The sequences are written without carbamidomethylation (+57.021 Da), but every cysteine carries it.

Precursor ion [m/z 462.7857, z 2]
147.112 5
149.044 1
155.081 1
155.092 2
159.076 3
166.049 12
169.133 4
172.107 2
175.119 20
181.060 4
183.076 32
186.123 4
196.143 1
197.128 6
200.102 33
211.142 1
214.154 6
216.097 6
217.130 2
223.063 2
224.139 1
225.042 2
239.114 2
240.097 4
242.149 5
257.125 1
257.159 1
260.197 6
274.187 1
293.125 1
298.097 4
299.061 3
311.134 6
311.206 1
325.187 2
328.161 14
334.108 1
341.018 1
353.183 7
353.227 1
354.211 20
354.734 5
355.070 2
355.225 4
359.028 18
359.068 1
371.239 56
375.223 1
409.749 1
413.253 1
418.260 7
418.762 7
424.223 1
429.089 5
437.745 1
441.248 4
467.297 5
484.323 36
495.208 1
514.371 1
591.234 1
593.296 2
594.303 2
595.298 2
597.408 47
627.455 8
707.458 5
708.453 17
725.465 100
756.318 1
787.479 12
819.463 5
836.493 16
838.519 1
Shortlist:
#1 AQQLLPVR - 0.99
Theoretical neutral mass: 923.5553 Da; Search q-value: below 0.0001; Precursor neutral mass: 923.557 Da
Ions assigned: 169.133 -> int(PV-CO), 172.107 -> a2, 175.119 -> y1, 183.076 -> b2-NH3, 197.128 -> int(PV), 200.102 -> b2, 211.142 -> int(LP), 214.154 -> int(QL-CO), 242.149 -> int(QL), 257.125 -> int(QQ), 257.159 -> y2-NH3, 274.187 -> y2, 311.134 -> b3-NH3, 328.161 -> b3, 353.227 -> y3-H2O, 354.211 -> y3-NH3, 371.239 -> y3, 413.253 -> a4, 424.223 -> b4-NH3, 441.248 -> b4, 467.297 -> y4-NH3, 484.323 -> y4, 597.408 -> y5, 725.465 -> y6, 836.493 -> y7-NH3

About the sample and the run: Experimental condition: organism: Bdellovibrio bacteriovorus; material: cells; extract: whole cell extract; method: Q Exactive, HCD, 120 min gradient. Digestion protease: trypsin. The technique used to fragment the peptides was HCD.